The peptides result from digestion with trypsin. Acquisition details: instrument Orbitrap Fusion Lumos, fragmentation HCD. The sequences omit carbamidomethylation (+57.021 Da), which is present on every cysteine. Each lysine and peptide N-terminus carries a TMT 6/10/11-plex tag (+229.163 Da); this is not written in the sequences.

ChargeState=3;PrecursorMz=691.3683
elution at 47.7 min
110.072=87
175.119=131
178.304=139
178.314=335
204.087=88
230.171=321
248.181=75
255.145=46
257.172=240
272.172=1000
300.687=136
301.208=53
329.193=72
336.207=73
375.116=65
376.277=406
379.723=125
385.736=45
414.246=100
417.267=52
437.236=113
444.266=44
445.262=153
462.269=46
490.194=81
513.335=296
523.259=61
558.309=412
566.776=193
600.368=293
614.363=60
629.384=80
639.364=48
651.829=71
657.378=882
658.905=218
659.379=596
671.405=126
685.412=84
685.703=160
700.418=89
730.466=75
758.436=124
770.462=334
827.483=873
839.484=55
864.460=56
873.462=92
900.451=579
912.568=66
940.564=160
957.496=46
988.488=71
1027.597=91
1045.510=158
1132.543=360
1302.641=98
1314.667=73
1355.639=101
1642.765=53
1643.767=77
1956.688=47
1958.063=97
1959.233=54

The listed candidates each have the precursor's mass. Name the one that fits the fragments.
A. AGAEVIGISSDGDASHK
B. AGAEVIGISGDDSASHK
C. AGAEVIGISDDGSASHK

It's B: AGAEVIGISGDDSASHK.

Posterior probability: 0.90
Fragment assignments:
* 110.072 = immonium H
* 230.171 = tag ion
* 257.172 = y2++
* 300.687 = y3++
* 301.208 = b1
* 336.207 = y4++
* 375.116 = int SGDD
* 376.277 = y1
* 379.723 = y5++
* 437.236 = y6++
* 513.335 = y2
* 523.259 = y8++
* 558.309 = b4
* 566.776 = y9++
* 600.368 = y3
* 629.384 = a5
* 639.364 = b5-H2O
* 651.829 = y11++
* 657.378 = b5
* 671.405 = y4
* 685.703 = prec-NH3+++
* 758.436 = y5
* 770.462 = b6
* 827.483 = b7
* 873.462 = y6
* 912.568 = a8
* 940.564 = b8
* 988.488 = y7
* 1027.597 = b9
* 1045.510 = y8
* 1132.543 = y9
* 1302.641 = y11
* 1314.667 = b12